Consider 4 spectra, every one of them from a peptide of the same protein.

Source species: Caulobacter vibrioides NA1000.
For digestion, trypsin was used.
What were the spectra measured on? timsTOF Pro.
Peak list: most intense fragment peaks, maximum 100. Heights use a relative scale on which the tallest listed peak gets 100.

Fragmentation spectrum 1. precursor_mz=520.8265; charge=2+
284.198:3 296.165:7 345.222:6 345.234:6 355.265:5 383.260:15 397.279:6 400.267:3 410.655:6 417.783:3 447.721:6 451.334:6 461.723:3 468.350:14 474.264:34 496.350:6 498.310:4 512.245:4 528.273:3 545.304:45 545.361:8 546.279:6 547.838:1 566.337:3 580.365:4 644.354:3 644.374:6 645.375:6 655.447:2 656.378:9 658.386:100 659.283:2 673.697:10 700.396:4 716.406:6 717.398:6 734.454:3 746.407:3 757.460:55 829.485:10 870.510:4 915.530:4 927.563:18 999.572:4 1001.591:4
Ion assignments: 345.222 y3 +IGR, 474.264 y4 +E, 545.304 y5 +A, 658.386 y6 +L, 757.460 y7 +V, 927.563 y9 +GL, 284.198 b3 +LGL, 383.260 b4 +V, 496.350 b5 +L, 528.273 y5-NH3, 397.279 internal LVLA
Leading candidate: LGLVLAEIGR - 0.99

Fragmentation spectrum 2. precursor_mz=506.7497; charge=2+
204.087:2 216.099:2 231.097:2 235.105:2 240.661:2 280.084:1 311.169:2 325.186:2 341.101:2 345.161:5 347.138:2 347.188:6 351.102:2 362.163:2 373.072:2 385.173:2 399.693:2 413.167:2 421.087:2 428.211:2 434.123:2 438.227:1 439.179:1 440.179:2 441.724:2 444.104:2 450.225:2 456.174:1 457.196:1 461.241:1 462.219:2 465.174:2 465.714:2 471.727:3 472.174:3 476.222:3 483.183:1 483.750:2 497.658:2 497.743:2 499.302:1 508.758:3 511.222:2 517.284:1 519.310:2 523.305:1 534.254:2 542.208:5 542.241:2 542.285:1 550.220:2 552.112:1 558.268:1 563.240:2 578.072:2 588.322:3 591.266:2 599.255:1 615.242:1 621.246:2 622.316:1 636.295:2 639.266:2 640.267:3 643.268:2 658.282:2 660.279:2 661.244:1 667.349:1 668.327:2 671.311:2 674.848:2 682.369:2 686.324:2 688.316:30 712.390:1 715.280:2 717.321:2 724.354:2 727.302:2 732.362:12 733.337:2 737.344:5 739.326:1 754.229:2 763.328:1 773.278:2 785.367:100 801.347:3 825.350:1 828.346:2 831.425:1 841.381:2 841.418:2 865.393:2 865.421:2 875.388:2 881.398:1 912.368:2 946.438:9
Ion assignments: 347.188 y3 +AEK, 462.219 y4 +D, 591.266 y5 +E, 688.316 y6 +P, 785.367 y7 +P, 325.186 b4, 737.344 b8, 497.743 p-H2O²⁺, 413.167 internal PEDA, 439.179 internal PPED, 542.208 internal PEDAE, 639.266 internal PPEDAE
Leading candidate: GGLPPEDAEK - 0.99

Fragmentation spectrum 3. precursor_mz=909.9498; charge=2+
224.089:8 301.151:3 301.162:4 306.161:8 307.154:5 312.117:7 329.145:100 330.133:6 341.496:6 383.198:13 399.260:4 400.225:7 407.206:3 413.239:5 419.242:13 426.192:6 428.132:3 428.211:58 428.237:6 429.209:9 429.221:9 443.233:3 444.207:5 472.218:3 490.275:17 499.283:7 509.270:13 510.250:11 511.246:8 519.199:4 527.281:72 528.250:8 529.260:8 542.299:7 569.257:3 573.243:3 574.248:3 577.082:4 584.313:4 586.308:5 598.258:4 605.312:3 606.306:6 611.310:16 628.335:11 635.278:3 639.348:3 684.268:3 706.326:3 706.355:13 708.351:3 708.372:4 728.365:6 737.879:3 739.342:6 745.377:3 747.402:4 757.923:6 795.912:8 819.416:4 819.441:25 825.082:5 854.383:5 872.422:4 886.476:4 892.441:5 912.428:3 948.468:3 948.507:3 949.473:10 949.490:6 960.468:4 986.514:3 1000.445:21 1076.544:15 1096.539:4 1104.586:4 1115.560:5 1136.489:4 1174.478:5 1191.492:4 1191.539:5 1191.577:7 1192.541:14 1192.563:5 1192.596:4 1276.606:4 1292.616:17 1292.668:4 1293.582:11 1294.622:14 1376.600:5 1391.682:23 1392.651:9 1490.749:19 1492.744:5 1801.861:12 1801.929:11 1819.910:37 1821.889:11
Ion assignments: 306.161 y2 +MR, 419.242 y3 +I, 490.275 y4 +A, 605.312 y5 +D, 706.355 y6 +T, 819.441 y7 +L, 948.468 y8 +E, 1076.544 y9 +Q, 1191.577 y10 +D, 1292.616 y11 +T, 1391.682 y12 +V, 1490.749 y13 +V, 329.145 b3 +NDV, 428.211 b4 +V, 527.281 b5 +V, 628.335 b6 +T, 1000.445 b9 +DQE, 312.117 b3-NH3, 509.270 b5-H2O, 510.250 b5-NH3, 611.310 b6-NH3, 854.383 b8-NH3, 301.151 a3, 499.283 a5, 399.260 internal VVVT, 413.239 internal DVVV, 444.207 internal VTDQ
Leading candidate: NDVVVTDQELTDAIMR - 0.99

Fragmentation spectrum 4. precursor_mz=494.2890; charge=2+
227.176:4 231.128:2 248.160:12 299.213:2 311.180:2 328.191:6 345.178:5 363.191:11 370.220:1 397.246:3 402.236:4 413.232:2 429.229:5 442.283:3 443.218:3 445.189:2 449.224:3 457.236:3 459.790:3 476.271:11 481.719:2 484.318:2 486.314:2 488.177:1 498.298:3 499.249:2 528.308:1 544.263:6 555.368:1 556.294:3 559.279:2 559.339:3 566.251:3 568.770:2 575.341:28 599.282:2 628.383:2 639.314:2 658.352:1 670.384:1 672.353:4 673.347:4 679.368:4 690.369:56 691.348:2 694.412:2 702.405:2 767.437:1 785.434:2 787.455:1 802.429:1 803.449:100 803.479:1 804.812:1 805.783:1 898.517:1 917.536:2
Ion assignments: 248.160 y2 +TK, 363.191 y3 +D, 476.271 y4 +L, 575.341 y5 +V, 690.369 y6 +D, 803.449 y7 +L, 402.236 y7²⁺, 413.232 b4, 345.178 y3-H2O, 672.353 y6-H2O, 673.347 y6-NH3, 785.434 y7-H2O, 898.517 y8-H2O, 227.176 internal LL
Leading candidate: ALLDVLDTK - 0.99

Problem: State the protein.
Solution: Trigger factor (tig, B8GX17).

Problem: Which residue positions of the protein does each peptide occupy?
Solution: ALLDVLDTK (295-303), GGLPPEDAEK (331-340), LGLVLAEIGR (359-368), NDVVVTDQELTDAIMR (370-385).

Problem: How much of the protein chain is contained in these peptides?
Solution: They account for 45 of the protein's 452 residues (10%).